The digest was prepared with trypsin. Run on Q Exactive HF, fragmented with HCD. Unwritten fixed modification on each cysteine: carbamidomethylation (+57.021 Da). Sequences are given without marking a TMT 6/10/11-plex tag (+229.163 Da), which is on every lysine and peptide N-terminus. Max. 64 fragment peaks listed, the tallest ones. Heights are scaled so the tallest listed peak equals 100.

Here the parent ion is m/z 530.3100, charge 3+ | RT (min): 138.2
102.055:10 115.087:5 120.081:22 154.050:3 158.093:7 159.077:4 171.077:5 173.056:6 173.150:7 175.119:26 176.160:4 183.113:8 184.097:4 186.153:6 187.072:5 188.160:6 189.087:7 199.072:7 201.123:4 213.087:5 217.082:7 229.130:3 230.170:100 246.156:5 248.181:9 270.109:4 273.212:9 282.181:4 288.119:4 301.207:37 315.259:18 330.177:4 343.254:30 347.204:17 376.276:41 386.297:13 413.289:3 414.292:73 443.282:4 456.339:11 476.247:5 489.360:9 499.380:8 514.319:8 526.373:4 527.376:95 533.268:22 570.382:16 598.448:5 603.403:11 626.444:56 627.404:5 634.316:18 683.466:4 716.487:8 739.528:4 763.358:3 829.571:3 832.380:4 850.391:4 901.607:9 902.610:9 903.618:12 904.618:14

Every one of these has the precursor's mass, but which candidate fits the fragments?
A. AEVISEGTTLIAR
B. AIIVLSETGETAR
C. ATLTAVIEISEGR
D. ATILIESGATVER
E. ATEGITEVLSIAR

B = AIIVLSETGETAR. In terms of matched b and y ions, the counts are 3 for A, 13 for B, 2 for C, 2 for D and 3 for E.

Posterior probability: 0.99
Fragment assignments:
102.06,Imm-E
158.09,y1-NH3
159.08,int(TG)
175.12,y1
183.11,int(LS-H2O)
187.07,int(GE)
189.09,int(SE-CO)
199.07,int(SE-H2O)
201.12,int(LS)
217.08,int(SE)
229.13,y2-NH3
230.17,intact tag
246.16,y2
270.11,int(ETG-H2O)
273.21,a1
288.12,int(ETG)
301.21,b1
330.18,y3-NH3
347.20,y3
386.30,a2
414.29,b2
476.25,y4
499.38,a3
527.38,b3
533.27,y5
598.45,a4
626.44,b4
634.32,y6
739.53,b5
763.36,y7
832.38,y8-H2O
850.39,y8